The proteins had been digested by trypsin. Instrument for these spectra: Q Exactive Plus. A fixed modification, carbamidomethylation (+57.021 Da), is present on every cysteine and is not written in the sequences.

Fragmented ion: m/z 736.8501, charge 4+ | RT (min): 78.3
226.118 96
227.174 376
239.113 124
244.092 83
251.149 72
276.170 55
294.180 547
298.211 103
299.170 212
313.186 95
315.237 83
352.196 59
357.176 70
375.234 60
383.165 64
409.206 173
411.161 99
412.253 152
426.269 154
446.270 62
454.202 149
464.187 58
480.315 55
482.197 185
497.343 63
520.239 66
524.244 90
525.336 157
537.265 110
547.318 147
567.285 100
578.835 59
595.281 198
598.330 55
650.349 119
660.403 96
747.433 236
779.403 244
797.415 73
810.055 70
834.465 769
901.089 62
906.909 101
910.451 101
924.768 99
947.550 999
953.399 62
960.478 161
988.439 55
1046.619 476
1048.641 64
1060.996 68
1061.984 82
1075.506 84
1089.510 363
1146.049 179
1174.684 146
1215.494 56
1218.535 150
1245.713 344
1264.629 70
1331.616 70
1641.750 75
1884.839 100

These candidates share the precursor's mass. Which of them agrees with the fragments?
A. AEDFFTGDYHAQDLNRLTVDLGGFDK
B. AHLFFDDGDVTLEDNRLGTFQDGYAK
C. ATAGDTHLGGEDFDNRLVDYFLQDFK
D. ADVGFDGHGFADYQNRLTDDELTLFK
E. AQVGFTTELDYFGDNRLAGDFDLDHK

Candidate C. A count of matched b and y ions gives 1 for A, 2 for B, 15 for C, 1 for D and 1 for E.

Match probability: 99%
Peak assignments: 294.180 -> y2 +FK; 409.206 -> y3 +D; 537.265 -> y4 +Q; 650.349 -> y5 +L; 797.415 -> y6 +F; 960.478 -> y7 +Y; 1075.506 -> y8 +D; 779.403 -> y12²⁺; 910.451 -> y14²⁺ +FD; 1060.996 -> y17²⁺ +GED; 1089.510 -> y18²⁺ +G; 1146.049 -> y19²⁺ +L; 810.055 -> y20³⁺ +H; 901.089 -> y23³⁺ +GDT; 924.768 -> y24³⁺ +A; 276.170 -> y2-H2O; 520.239 -> y4-NH3; 226.118 -> b3-H2O; 244.092 -> internal AGD; 352.196 -> internal THL; 357.176 -> internal LQD; 411.161 -> internal GDTH
Likely interfering peptide: LIAQVISSLTASLR [z=2] - 227.174 -> b2; 298.211 -> b3; 375.234 -> y3; 426.269 -> b4; 446.270 -> y4; 525.336 -> b5; 547.318 -> y5; 660.403 -> y6; 747.433 -> y7; 834.465 -> y8; 947.550 -> y9; 1046.619 -> y10; 1245.713 -> y12